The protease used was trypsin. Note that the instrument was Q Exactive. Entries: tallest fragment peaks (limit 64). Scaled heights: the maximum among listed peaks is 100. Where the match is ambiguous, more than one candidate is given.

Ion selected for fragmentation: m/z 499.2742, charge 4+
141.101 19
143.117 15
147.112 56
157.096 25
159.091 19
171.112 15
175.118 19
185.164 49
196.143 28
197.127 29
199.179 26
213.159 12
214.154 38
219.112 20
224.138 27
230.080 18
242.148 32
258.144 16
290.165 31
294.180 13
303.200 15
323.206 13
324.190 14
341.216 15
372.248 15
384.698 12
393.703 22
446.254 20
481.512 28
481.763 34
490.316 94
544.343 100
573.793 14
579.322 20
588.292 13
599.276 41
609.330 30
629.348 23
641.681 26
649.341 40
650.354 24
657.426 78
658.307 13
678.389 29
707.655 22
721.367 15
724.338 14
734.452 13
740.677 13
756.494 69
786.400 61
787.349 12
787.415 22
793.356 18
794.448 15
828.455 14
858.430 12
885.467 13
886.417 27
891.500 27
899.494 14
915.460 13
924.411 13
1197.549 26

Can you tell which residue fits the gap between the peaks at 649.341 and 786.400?
The match is histidine (H): gap 137.059, residue mass 137.059.

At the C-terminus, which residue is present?
Lysine, symbol K.

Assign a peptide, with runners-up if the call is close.
APIRPDVVNFVHTNMRK [99%]

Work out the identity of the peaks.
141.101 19 a2
143.117 15 ?
147.112 56 y1
157.096 25 ?
159.091 19 ?
171.112 15 ?
175.118 19 ?
185.164 49 ?
196.143 28 ?
197.127 29 ?
199.179 26 ?
213.159 12 ?
214.154 38 ?
219.112 20 ?
224.138 27 ?
230.080 18 ?
242.148 32 ?
258.144 16 ?
290.165 31 ?
294.180 13 ?
303.200 15 ?
323.206 13 ?
324.190 14 ?
341.216 15 ?
372.248 15 ?
384.698 12 y6-18^2
393.703 22 y6^2
446.254 20 ?
481.512 28 y16^4
481.763 34 y16^4+i
490.316 94 ?
544.343 100 ?
573.793 14 y9^2
579.322 20 ?
588.292 13 ?
599.276 41 ?
609.330 30 y15^3
629.348 23 ?
641.681 26 y16^3
649.341 40 y5
650.354 24 b6
657.426 78 ?
658.307 13 ?
678.389 29 ?
707.655 22 ?
721.367 15 y12-18^2
724.338 14 ?
734.452 13 ?
740.677 13 ?
756.494 69 ?
786.400 61 y6
787.349 12 ?
787.415 22 ?
793.356 18 ?
794.448 15 ?
828.455 14 ?
858.430 12 ?
885.467 13 y7
886.417 27 ?
891.500 27 ?
899.494 14 ?
915.460 13 ?
924.411 13 ?
1197.549 26 ?